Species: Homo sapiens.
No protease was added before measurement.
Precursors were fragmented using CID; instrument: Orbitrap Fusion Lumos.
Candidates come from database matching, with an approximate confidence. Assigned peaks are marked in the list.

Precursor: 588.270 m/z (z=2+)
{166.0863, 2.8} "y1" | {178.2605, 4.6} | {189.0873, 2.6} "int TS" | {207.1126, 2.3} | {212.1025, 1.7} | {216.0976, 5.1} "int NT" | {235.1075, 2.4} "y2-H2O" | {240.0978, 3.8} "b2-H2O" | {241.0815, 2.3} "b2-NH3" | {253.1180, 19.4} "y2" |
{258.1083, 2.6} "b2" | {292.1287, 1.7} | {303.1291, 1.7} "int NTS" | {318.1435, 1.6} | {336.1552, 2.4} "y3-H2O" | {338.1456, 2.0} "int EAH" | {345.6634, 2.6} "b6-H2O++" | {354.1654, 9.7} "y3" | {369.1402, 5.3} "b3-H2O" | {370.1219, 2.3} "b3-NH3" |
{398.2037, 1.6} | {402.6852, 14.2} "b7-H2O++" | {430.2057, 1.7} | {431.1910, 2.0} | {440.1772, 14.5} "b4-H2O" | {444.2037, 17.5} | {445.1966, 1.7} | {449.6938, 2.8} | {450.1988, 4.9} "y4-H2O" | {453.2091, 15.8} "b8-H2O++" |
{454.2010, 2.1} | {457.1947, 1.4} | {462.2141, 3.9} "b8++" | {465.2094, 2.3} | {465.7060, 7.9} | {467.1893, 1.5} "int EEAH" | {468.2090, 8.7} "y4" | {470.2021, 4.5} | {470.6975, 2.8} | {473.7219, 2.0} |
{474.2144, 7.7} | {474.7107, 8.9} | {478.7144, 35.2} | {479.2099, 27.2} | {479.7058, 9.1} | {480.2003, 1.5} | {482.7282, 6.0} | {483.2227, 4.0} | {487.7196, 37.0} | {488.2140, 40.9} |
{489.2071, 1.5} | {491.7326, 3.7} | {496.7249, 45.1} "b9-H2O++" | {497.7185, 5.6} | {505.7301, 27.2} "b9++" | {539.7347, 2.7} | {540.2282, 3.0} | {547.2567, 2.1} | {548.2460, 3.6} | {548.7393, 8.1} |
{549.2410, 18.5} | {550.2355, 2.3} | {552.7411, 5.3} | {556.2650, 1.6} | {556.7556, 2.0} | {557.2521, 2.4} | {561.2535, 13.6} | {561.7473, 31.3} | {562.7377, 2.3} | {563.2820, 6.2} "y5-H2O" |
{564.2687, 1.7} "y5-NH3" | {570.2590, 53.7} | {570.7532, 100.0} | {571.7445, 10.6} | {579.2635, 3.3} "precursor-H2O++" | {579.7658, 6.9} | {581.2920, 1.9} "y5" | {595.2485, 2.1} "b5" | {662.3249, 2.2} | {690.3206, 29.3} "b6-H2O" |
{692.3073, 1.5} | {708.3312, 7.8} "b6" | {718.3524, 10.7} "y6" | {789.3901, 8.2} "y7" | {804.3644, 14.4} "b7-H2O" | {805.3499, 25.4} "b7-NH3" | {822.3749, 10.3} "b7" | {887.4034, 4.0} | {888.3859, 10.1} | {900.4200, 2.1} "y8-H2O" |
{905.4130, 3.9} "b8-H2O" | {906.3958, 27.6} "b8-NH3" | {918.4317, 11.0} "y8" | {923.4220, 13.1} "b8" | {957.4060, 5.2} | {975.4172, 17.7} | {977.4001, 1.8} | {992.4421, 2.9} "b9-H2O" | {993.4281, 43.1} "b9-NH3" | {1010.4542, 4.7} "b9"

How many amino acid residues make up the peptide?
It has 10 residues.

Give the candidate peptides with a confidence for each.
{"QEEAHLNTSF": "very strong"}